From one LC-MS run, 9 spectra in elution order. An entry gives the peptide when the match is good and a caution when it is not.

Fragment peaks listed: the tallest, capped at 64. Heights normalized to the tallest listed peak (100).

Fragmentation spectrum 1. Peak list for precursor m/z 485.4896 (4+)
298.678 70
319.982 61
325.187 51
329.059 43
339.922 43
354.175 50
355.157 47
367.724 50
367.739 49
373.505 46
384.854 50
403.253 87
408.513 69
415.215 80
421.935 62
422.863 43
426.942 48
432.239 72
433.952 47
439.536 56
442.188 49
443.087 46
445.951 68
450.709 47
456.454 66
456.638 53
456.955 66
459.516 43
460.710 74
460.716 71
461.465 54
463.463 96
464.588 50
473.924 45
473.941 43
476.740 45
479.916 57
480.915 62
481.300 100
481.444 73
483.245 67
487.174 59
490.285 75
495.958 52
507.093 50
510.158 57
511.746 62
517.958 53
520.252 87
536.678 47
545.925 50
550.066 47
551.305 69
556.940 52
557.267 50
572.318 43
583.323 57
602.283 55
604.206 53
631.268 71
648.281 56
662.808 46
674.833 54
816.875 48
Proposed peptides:
* ASIKSNSPDSSTDTSGKRT (uncertain)
Explained peaks: 325.187 = y6^2, 476.740 = y9^2, 511.746 = y10-17^2, 520.252 = y10^2, 583.323 = b6-18

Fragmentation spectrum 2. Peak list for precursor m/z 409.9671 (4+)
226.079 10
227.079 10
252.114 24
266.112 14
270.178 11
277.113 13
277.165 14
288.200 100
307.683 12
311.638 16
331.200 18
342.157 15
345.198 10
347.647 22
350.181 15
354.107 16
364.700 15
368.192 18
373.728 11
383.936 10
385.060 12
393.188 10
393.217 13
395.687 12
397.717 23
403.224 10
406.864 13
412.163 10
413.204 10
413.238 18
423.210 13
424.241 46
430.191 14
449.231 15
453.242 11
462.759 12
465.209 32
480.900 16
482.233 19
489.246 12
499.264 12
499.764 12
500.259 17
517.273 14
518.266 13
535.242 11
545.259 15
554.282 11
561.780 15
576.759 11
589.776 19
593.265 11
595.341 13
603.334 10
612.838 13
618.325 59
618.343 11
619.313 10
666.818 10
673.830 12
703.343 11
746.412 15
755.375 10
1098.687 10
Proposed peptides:
* QKQNQYTKTNDIR (secure)
Formula: C68H113N23O24
Calculated monoisotopic mass: 1635.8329 Da
Error: +3.9 ppm
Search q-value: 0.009
Explained peaks: 288.200 = y2, 331.200 = internal TKT, 364.700 = y6-18^2, 368.192 = b3-17, 403.224 = y3, 424.241 = y7^2, 482.233 = b4-17, 499.264 = b4, 517.273 = y4, 618.325 = y5, 666.818 = b11-17^2, 746.412 = y6

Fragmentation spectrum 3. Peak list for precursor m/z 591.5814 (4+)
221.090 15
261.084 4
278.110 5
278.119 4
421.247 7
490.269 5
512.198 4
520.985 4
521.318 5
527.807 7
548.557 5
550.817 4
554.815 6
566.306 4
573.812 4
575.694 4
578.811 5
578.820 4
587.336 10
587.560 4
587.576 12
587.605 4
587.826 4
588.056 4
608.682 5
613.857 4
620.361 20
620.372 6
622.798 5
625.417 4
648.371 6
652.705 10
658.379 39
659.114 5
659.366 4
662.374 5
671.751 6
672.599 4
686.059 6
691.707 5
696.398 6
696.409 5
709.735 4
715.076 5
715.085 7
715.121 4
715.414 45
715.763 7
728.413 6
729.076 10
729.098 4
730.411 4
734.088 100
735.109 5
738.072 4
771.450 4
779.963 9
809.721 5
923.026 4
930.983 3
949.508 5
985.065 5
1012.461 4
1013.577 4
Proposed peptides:
* YGGLNSGRPVTPPRTANPPKKR (probable)
Formula: C103H171N35O29
Calculated monoisotopic mass: 2362.2982 Da
Error: -0.7 ppm
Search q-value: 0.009
Explained peaks: 221.090 = b2, 278.110 = b3, 421.247 = y11^3, 550.817 = y21^4, 587.336 = parent-17^4, 620.361 = y17^3, 625.417 = y5, 658.379 = y18^3, 715.076 = y20^3, 730.411 = b21^3, 734.088 = y21^3, 771.450 = y14-17^2, 779.963 = y14^2

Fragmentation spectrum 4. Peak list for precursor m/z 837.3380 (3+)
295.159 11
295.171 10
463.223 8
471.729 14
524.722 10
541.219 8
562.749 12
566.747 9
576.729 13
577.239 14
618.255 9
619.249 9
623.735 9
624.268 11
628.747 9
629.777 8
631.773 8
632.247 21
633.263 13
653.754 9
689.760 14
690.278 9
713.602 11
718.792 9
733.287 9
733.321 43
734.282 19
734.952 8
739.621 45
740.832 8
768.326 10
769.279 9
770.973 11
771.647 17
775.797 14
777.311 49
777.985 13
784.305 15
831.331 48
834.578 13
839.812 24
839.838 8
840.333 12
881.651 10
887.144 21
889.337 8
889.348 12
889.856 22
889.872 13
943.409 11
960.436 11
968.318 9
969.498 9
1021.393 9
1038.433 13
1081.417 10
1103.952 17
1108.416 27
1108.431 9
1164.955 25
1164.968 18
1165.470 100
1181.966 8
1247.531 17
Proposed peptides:
* SSEMARDEDGGQDGDQVGHEDLY (secure)
Formula: C99H148N30O45S
Calculated monoisotopic mass: 2508.9936 Da
Error: -0.6 ppm
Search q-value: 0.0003
Explained peaks: 295.171 = y2, 566.747 = y10^2, 623.735 = b12-17^2, 624.268 = y11^2, 632.247 = b12^2, 689.760 = b13^2, 733.321 = y6, 775.797 = b15^2, 777.311 = b7, 831.331 = parent-18^3, 839.812 = b16^2, 889.337 = b8-17, 889.348 = b17^2, 889.856 = b17^2 iso1, 943.409 = y8-17, 960.436 = y8, 1021.393 = b9, 1038.433 = y19^2, 1103.952 = y20^2, 1108.431 = b21^2, 1164.968 = b22^2, 1247.531 = y11

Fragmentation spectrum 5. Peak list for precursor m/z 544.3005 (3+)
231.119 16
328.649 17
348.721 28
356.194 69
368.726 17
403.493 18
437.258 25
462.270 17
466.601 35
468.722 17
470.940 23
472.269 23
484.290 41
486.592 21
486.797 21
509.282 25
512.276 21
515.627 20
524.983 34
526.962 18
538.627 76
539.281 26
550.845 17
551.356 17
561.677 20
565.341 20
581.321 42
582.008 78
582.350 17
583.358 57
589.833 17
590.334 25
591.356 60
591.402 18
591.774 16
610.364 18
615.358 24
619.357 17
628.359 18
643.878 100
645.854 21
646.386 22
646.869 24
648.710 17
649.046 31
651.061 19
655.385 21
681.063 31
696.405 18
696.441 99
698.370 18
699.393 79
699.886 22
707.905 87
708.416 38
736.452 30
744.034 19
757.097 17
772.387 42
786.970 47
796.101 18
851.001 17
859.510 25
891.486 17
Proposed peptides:
* SEQGEKLYLVKHLS (secure)
Formula: C73H119N19O23
Calculated monoisotopic mass: 1629.8726 Da
Error: +4.3 ppm
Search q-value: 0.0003
Explained peaks: 348.721 = y6^2, 356.194 = y3, 484.290 = y4, 486.797 = y8^2, 538.627 = parent-17^3, 550.845 = y9^2, 565.341 = y5-18, 583.358 = y5, 615.358 = y10^2, 643.878 = y11^2, 696.441 = y6, 698.370 = b12-17^2, 699.393 = y12-17^2, 707.905 = y12^2, 772.387 = b7, 859.510 = y7

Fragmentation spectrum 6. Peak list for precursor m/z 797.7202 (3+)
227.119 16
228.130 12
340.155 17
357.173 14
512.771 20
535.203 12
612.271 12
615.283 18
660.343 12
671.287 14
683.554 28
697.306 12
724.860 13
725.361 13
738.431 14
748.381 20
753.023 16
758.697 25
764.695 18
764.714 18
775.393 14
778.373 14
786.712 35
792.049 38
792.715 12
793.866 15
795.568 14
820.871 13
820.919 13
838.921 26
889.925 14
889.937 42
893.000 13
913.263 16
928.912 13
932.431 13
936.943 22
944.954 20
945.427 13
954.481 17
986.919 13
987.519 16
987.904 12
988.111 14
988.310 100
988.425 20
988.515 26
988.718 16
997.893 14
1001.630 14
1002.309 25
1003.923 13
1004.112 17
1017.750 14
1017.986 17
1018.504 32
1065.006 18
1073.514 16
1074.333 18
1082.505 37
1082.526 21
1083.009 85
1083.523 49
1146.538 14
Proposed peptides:
* VQEEQTEVEETIEATKAEEAK (probable)
Formula: C99H163N25O43
Calculated monoisotopic mass: 2390.1337 Da
Error: +2.1 ppm
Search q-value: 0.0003
Explained peaks: 228.130 = b2, 340.155 = b3-17, 357.173 = b3, 660.343 = y12^2, 697.306 = b6-18, 724.860 = y13^2, 725.361 = y13^2 iso1, 764.695 = y20^3, 792.049 = parent-17^3, 838.921 = y15^2, 944.954 = y17-17^2, 1017.986 = y18^2, 1073.514 = y19-18^2, 1082.505 = y19^2, 1083.009 = y19^2 iso1, 1146.538 = y20^2

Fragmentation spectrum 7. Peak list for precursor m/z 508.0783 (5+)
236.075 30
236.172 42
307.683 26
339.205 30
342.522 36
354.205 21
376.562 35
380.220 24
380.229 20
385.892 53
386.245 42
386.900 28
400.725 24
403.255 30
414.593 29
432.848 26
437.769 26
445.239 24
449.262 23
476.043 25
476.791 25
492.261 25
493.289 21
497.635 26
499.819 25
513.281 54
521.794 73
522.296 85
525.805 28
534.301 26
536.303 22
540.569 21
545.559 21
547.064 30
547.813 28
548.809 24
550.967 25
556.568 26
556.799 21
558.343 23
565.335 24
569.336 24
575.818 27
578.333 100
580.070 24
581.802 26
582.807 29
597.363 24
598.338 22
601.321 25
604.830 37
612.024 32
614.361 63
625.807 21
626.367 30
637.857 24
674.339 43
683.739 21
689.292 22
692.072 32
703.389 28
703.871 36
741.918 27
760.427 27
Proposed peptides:
* RTKIDWNKILSYKIGKEMQNA (probable)
Formula: C113H186N32O32S
Calculated monoisotopic mass: 2535.3632 Da
Error: -3.2 ppm
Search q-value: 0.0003
Explained peaks: 307.683 = b5^2, 385.892 = b9^3, 386.245 = b3, 400.725 = b6^2, 513.281 = b8-17^2, 521.794 = b8^2, 522.296 = b8^2 iso1, 569.336 = b9-18^2, 578.333 = b9^2, 614.361 = b5, 625.807 = y11-18^2, 626.367 = b10-17^2, 692.072 = b17^3, 760.427 = y19^3

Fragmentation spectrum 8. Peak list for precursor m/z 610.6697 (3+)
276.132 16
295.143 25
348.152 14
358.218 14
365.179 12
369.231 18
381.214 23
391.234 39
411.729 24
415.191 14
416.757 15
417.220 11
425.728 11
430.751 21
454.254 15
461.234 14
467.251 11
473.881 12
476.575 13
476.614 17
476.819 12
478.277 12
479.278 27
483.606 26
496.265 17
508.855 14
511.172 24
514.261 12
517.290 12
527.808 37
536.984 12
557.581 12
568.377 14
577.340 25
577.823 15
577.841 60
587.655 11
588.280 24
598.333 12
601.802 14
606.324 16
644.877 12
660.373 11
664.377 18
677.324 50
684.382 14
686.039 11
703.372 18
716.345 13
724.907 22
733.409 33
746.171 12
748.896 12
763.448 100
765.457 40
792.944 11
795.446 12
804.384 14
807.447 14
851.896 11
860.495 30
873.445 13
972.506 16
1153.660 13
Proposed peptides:
* VPERAPLPPPVPSQFQA (probable)
Formula: C85H132N22O23
Calculated monoisotopic mass: 1828.9836 Da
Error: +2.0 ppm
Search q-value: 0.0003
Explained peaks: 348.152 = y3-17, 365.179 = y3, 381.214 = internal PVPS, 391.234 = internal PPPV, 430.751 = b8^2, 479.278 = b9^2, 527.808 = b10^2, 577.340 = b11^2, 606.324 = internal PPVPSQ, 660.373 = b13-18^2, 664.377 = internal PERAPL, 677.324 = y6, 733.409 = b14^2, 763.448 = b7, 860.495 = b8, 873.445 = y8, 1153.660 = b11

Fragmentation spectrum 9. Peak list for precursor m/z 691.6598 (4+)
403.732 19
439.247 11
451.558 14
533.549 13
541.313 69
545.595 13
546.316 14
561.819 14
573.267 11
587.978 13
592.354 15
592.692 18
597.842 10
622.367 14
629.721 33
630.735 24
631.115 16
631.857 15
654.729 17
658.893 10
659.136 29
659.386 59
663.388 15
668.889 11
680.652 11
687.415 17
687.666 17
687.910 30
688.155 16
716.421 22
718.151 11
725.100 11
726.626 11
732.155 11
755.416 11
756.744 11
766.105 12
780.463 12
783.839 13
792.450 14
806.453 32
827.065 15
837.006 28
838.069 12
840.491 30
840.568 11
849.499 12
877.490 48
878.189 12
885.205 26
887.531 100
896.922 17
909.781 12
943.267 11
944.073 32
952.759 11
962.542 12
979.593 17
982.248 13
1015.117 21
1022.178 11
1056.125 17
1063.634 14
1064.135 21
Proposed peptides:
* (ac)-AASRLPPAALTLKQFMRRQQVLLL (probable)
Formula: C125H215N37O31S
Calculated monoisotopic mass: 2762.6105 Da
Error: -0.2 ppm
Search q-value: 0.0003
Explained peaks: 403.732 = b8^2, 439.247 = b9^2, 541.313 = b5, 546.316 = b11^2, 629.721 = y15^3, 687.415 = parent-17^4, 687.666 = parent-17^4 iso1, 716.421 = y11^2, 780.463 = y12^2, 806.453 = b8, 837.006 = y13^2, 840.491 = b22^3, 849.499 = a9, 877.490 = b9, 878.189 = b23^3, 887.531 = y14^2, 944.073 = y15^2, 979.593 = y16^2, 1015.117 = y17^2, 1063.634 = y18^2, 1064.135 = y18^2 iso1

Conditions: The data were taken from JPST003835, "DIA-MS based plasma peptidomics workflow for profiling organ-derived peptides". Origin (species): Mus musculus. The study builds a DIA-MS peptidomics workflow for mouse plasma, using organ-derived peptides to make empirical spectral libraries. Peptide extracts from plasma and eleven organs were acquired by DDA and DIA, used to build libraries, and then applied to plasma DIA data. Sample details: material: hippocampus; extract: endogenous peptide extract. The peptides were analyzed without enzymatic digestion. Instrument: timsTOF HT.